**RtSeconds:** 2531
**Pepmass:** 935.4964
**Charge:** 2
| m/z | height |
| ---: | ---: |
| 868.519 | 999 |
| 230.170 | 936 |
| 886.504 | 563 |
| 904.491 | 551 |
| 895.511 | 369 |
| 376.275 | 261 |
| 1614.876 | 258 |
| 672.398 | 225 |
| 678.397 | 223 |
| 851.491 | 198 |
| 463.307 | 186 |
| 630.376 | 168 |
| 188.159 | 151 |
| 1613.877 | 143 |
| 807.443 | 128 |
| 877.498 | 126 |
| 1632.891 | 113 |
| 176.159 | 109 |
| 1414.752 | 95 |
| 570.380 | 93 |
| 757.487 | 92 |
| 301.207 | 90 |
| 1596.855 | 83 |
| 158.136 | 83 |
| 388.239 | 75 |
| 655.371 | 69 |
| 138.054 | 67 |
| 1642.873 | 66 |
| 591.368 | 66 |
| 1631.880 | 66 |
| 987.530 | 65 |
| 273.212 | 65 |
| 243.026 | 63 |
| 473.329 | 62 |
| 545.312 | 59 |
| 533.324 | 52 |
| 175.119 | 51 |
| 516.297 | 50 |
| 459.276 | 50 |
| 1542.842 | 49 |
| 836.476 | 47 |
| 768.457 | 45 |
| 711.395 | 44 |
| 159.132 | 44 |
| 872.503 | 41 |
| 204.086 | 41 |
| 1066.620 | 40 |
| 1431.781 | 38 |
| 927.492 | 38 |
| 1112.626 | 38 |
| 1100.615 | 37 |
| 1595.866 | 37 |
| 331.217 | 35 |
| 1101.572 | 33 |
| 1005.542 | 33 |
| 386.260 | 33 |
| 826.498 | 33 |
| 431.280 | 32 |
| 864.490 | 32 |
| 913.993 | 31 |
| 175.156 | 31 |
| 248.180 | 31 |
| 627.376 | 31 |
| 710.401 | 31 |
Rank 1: [TMT6plex]-ASAGRLT[Phospho]PESQSK[TMT6plex] (prob. 99%)
Calculated monoisotopic mass: 1868.9763 Da | Precursor mass error: +1.0 ppm | Intensity explained: 58% | Backbone bonds with an ion: 11 of 12 | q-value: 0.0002 | Protein: Synaptojanin-1 (SYNJ1, O43426) | Location: 1214-1226 | Order not fixed by the main ion series: L6-T7
Peak labels: y1 at 376.275, y2 at 463.307, y3 at 591.368, y4 at 678.397, y5 at 807.443, y6 at 904.491, b1 at 301.207, b2 at 388.239, b3 at 459.276, b4 at 516.297, b5 at 672.398, y7-98 at 987.530, y8-98 at 1100.615, b5-17 at 655.371, b6-17 at 768.457, b7-98 at 868.519, a1 at 273.212, a3 at 431.280, precursor-98^2 at 886.504, tag ion at 230.170

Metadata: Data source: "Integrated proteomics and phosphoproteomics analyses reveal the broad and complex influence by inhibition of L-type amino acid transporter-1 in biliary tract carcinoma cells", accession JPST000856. Sample source (organism): Homo sapiens. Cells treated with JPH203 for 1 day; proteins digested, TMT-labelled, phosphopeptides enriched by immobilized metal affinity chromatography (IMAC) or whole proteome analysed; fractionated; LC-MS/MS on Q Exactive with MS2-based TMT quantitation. Recorded for this sample: strain: KKU-100; material: biliary tract cancer cells; extract: IMAC phosphopeptide enrichment. Enzymatic digestion was performed using trypsin. The instrument was Q Exactive.